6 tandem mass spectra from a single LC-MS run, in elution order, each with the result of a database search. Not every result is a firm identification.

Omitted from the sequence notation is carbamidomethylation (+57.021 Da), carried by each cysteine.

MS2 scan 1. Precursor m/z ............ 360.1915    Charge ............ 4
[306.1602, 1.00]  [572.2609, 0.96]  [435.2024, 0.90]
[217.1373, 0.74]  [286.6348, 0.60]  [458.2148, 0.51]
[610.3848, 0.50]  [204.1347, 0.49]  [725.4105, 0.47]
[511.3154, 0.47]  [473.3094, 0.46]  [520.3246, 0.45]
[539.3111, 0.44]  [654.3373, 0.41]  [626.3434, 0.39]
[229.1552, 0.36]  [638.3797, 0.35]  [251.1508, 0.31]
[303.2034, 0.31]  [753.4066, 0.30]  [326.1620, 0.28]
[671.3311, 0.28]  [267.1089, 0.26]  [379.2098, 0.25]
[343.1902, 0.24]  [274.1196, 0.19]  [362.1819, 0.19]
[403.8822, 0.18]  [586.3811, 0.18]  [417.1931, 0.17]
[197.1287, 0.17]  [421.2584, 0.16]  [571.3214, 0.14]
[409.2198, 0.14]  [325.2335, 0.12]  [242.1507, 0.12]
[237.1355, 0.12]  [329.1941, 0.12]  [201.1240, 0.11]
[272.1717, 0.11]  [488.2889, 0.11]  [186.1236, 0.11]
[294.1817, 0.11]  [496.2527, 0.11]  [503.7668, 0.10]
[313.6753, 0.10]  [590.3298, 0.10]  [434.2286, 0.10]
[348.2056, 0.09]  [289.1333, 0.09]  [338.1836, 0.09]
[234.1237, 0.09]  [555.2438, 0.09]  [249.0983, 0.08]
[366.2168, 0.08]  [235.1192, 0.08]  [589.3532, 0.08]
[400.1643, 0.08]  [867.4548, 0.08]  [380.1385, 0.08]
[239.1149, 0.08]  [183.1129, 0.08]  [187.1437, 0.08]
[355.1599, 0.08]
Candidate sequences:
#1 IDWRPVVHEMR, near certain, 99%
Modifications: none
Molecular formula: C64H100N20O16S
Monoisotopic mass: 1436.7347 Da
Termini: one end was not made by the enzyme
Stretches of unproven order: I1-D2, W3-R4, P5-V6, M10-R11
Peak identities:
306.1602  y2
572.2609  y4
435.2024  y3
286.6348  y4++
458.2148  int(DWR)
539.3111  int(WRPV)
671.3311  y5
403.8822  y9+++
417.1931  y3-H2O
201.1240  a2
503.7668  y8-NH3++
434.2286  y7++
289.1333  y2-NH3
867.4548  y7

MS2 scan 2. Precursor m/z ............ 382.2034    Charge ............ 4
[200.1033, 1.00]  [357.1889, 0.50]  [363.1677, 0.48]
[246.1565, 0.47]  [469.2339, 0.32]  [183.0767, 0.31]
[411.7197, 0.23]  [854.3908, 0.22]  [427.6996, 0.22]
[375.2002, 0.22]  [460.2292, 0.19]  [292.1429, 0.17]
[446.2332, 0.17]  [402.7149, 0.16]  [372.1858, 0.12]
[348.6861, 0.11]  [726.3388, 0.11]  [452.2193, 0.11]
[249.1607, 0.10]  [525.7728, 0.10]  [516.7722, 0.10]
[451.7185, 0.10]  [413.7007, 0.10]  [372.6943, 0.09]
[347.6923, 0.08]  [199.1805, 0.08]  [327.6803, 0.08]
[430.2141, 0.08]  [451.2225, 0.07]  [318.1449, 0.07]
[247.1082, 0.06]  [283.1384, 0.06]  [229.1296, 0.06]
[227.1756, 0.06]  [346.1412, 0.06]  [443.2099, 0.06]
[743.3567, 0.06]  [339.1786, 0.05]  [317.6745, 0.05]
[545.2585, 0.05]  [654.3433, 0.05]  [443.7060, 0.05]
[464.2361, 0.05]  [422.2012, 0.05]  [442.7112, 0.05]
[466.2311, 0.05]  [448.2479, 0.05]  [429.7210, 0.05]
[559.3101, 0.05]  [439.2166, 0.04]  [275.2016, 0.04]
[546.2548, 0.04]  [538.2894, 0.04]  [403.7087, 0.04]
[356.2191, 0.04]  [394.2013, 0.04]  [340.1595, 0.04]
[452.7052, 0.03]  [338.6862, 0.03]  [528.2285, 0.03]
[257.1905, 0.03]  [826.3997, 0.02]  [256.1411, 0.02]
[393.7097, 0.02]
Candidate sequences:
#1 AQYLIDQLLAEAR with a sodium ion in place of a proton (+21.982 Da) (unlocalised), very likely, 90%
Peak identities:
200.1033  b2
357.1889  y3-H2O
363.1677  b3
246.1565  y2
469.2339  y8++
183.0767  b2-NH3
854.3908  b7
375.2002  y3
460.2292  y8-H2O++
446.2332  y4
726.3388  b6
525.7728  y9++
516.7722  y9-H2O++
199.1805  int(LI-CO)
229.1296  y2-NH3
227.1756  int(LI)
346.1412  b3-NH3
559.3101  y5
826.3997  a7

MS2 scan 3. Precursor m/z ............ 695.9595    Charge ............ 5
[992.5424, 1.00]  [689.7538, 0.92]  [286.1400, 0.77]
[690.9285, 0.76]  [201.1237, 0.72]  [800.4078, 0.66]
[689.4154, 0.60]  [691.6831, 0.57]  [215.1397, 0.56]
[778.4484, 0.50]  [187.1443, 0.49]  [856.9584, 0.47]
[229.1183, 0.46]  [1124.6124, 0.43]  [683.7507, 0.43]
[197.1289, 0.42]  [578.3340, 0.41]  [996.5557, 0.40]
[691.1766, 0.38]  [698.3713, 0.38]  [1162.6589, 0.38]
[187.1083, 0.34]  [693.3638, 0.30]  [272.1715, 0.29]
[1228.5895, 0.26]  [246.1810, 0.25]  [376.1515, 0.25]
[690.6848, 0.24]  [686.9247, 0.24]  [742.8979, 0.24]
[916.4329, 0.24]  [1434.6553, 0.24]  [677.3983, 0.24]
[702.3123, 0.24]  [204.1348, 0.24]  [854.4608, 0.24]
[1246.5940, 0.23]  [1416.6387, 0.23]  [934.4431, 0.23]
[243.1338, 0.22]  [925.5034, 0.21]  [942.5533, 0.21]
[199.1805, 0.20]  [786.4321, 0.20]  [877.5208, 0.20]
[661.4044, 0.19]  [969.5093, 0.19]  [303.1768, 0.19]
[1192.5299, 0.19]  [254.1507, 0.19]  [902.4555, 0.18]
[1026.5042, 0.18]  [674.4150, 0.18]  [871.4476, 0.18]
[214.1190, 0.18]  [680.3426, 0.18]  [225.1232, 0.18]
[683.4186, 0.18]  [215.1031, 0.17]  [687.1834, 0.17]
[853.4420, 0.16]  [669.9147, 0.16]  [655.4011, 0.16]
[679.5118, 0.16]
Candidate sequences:
#1 ELEETIRPYDMGITLLDVNFQAARPPEEVK as its M+2 isotope, very likely, 90%
Modifications: none
Molecular formula: C154H245N39O50S
Monoisotopic mass: 3472.7548 Da
Stretches of unproven order: E1-L2, E3-R7, P8-D10, M11-G12, I13-L15, N19-F20, P25-E28, V29-K30
Peak identities:
800.4078  y14++
215.1397  a2
856.9584  y15++
1124.6124  y10
996.5557  y9
698.3713  y6
693.3638  y12++
1228.5895  b10-H2O
246.1810  y2
376.1515  int(PYD)
742.8979  y13++
1434.6553  b12
854.4608  y7
1246.5940  b10
1416.6387  b12-H2O
243.1338  b2
925.5034  y8
871.4476  b7
225.1232  b2-H2O
853.4420  b7-H2O

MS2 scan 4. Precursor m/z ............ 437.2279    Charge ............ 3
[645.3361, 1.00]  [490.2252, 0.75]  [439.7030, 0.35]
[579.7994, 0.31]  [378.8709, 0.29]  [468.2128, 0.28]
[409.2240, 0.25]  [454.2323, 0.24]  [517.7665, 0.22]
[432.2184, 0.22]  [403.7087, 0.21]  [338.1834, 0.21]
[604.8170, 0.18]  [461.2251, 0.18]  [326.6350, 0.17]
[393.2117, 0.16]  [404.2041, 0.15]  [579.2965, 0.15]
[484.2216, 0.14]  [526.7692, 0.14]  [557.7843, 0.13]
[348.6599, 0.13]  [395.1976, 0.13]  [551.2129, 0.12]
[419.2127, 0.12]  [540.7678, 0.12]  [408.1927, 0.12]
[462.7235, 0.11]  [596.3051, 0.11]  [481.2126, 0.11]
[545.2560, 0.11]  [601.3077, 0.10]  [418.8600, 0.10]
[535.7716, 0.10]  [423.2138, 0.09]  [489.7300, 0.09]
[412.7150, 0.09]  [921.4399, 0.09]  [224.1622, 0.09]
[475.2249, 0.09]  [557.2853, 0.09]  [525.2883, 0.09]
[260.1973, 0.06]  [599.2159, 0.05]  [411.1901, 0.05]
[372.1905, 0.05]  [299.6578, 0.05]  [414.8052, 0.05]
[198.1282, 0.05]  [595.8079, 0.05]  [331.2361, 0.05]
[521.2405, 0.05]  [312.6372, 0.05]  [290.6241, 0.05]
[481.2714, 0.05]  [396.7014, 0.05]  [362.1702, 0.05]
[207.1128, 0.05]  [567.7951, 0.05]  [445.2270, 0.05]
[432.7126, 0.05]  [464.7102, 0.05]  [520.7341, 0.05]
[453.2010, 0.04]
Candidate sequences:
#1 TGVLDQVLDALK with a calcium ion in place of two protons (+37.947 Da) (unlocalised), toss-up, 40%
Peak identities:
517.7665  y9-H2O++
604.8170  y11++
461.2251  y8-H2O++
526.7692  y9++
596.3051  y11-NH3++
921.4399  y8-H2O
260.1973  y2
595.8079  y11-H2O++
331.2361  y3
567.7951  y10-NH3++

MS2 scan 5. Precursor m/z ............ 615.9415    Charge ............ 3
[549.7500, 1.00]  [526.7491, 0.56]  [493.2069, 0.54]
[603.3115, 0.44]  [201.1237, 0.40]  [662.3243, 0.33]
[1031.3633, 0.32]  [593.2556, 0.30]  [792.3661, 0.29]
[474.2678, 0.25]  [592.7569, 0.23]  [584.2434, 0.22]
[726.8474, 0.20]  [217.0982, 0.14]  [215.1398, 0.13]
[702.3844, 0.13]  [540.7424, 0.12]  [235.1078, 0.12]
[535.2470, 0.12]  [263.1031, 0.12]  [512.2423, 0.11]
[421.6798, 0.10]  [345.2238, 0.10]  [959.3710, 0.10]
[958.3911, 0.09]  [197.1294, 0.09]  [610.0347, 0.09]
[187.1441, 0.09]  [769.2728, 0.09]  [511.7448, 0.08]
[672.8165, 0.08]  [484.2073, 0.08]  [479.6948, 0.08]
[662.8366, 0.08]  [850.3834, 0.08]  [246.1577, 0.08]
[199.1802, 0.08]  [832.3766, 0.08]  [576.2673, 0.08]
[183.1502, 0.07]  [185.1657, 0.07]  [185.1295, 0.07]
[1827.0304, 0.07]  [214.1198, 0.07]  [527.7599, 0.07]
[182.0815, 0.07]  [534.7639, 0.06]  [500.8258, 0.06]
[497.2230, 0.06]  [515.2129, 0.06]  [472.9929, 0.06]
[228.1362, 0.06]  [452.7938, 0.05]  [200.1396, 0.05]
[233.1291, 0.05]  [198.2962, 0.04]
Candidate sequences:
#1 FDMEIEEDLVEEVAR with a sodium ion in place of a proton (+21.982 Da) (unlocalised), very likely, 90%
Peak identities:
603.3115  y5
662.3243  y11++
1031.3633  b8
792.3661  y13++
474.2678  y4
726.8474  y12++
702.3844  y6
235.1078  a2
263.1031  b2
345.2238  y3
246.1577  y2

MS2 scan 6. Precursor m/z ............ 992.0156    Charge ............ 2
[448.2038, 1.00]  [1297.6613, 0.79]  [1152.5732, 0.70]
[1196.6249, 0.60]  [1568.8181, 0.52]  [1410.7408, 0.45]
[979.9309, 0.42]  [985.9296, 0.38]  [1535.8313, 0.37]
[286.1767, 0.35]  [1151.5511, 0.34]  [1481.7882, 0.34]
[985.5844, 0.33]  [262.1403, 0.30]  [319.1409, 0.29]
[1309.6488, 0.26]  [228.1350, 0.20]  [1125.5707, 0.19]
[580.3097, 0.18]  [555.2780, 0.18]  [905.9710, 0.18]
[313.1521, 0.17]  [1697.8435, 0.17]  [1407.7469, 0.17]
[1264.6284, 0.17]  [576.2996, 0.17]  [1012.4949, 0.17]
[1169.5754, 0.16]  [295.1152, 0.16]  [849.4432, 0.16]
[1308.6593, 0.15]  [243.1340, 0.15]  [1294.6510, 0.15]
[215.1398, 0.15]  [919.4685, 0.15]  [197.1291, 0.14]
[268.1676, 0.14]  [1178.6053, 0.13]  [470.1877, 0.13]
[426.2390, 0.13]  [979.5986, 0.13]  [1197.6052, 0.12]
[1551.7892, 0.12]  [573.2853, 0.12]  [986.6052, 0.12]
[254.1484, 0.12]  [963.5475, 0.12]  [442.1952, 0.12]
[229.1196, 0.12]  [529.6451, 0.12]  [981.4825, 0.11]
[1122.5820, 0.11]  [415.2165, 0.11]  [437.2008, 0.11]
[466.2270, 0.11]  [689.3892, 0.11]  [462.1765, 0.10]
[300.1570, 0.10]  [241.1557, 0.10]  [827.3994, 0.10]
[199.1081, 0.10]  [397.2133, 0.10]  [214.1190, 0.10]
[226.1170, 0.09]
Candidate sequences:
#1 TAIESALTALETALKGEDK with a sodium ion in place of a proton (+21.982 Da) (unlocalised), very likely, 90%
Peak identities:
448.2038  y4
1297.6613  y12
1196.6249  y11
1568.8181  y15
1410.7408  y13
1535.8313  b15
286.1767  b3
1481.7882  y14
262.1403  y2
1125.5707  y10
555.2780  b6-H2O
905.9710  y17++
1697.8435  y16
1407.7469  b14
576.2996  y5
1012.4949  y9
849.4432  y16++
243.1340  int(IE)
1294.6510  b13
215.1398  int(LT)
197.1291  int(LT-H2O)
268.1676  b3-H2O
1178.6053  y11-H2O
1551.7892  y15-NH3
573.2853  b6
1122.5820  b11
415.2165  b4
437.2008  int(TALE[Cation:Na])
689.3892  y6
397.2133  b4-H2O

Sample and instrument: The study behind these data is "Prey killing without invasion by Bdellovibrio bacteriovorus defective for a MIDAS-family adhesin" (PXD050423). The enzyme used for digestion was trypsin. MS/MS on Q Exactive, fragmentation by HCD.